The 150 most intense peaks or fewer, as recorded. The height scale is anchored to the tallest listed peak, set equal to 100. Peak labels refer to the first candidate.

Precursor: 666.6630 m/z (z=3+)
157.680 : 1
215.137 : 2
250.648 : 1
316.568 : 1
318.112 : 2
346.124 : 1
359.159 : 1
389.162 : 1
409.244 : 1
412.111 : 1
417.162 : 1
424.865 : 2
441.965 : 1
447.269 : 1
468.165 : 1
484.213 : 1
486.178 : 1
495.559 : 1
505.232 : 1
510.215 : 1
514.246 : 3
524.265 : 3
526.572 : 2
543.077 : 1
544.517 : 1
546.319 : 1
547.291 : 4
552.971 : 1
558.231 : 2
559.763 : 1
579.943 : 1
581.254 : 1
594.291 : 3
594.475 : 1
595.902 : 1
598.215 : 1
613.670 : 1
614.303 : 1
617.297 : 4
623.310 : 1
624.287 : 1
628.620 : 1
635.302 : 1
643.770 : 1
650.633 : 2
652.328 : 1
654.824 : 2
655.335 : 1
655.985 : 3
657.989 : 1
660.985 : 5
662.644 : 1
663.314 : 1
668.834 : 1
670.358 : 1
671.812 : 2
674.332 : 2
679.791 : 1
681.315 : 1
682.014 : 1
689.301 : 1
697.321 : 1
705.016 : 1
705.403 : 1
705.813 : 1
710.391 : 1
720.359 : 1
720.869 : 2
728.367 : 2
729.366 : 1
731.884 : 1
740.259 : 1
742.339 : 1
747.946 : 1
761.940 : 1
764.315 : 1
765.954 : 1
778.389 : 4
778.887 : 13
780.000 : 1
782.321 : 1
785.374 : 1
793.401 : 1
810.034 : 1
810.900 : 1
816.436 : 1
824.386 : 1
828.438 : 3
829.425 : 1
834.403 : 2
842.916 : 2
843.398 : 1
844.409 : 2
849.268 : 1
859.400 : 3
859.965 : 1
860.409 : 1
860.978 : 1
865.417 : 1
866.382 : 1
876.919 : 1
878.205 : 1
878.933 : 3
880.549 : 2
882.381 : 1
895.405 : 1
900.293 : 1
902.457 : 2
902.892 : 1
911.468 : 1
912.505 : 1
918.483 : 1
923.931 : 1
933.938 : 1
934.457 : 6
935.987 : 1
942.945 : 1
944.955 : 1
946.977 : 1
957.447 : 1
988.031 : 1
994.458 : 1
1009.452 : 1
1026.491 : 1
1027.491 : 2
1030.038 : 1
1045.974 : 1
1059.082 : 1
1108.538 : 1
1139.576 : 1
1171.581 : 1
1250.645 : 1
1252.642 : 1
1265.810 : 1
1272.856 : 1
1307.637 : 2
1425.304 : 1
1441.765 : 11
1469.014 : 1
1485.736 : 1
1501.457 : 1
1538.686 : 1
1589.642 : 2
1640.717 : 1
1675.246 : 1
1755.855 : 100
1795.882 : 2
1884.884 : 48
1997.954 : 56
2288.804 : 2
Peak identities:
409.244,y3 +YVK
524.265,y4 +D
652.328,y5 +Q
911.468,y7 +KM
1026.491,y8 +D
1139.576,y9 +L
1252.642,y10 +L
670.358,y11 2+ +S
720.869,y12 2+ +T
778.389,y13 2+ +D
842.916,y14 2+ +E
1755.855,y15 +A
1884.884,y16 +E
942.945,y16 2+
558.231,b5
859.400,b8 +TSL
876.919,b15 2+
635.302,y5-NH3
1009.452,y8-NH3
505.232,y8-NH3 2+
834.403,y14-NH3 2+
933.938,y16-H2O 2+
215.137,a2
660.985,prec-NH3 3+
346.124,internal EDT
417.162,internal AEDT
860.409,b8 isotope
Proposed peptides: {"IEAEDTSLLDKMQDYVK": "99%"}
Theoretical neutral mass: 1996.9663 Da
Precursor error: +0.4 ppm
Bond coverage: 14 of 16
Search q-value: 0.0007
Measured neutral mass: 1996.967 Da
Order not shown by the fragments: K11-M12, V16-K17

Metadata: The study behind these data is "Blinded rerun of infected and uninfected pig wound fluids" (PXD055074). The sample was taken from Sus scrofa domesticus. Recorded for this sample: material: wound fluid from dressing; time: 24 hours post infection (day 1); extract: endogenous peptides (30 kDa filtrate). Digest: trypsin. Instrument = timsTOF HT.